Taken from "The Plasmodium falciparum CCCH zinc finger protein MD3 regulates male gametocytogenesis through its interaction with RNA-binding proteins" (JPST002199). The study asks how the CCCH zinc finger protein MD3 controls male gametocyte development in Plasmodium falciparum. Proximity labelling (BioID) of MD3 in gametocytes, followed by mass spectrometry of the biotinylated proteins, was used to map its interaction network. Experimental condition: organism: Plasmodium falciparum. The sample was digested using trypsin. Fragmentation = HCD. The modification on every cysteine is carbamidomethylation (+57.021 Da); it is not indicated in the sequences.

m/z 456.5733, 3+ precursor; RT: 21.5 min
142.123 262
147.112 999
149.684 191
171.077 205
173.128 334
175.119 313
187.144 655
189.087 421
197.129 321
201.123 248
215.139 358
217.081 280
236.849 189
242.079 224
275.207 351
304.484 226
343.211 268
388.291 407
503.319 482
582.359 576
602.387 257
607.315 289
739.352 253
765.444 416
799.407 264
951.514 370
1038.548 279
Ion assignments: 147.112 y1 | 187.144 a2 | 189.087 internal TD-CO | 197.129 b2-H2O | 215.139 b2 | 217.081 internal TD | 275.207 y2 | 388.291 y3 | 503.319 y4 | 602.387 y5 | 765.444 y6 | 951.514 y8 | 1038.548 y9
Best candidate: ITDSGEYVDLKK
Est. probability: 99%
Mods: none
Error: +0.0 ppm
Explained intensity: 59%
Bonds covered: 9 of 11
Neutral mass: 1366.698 Da
Stretches of unproven order: I1-T2, G5-E6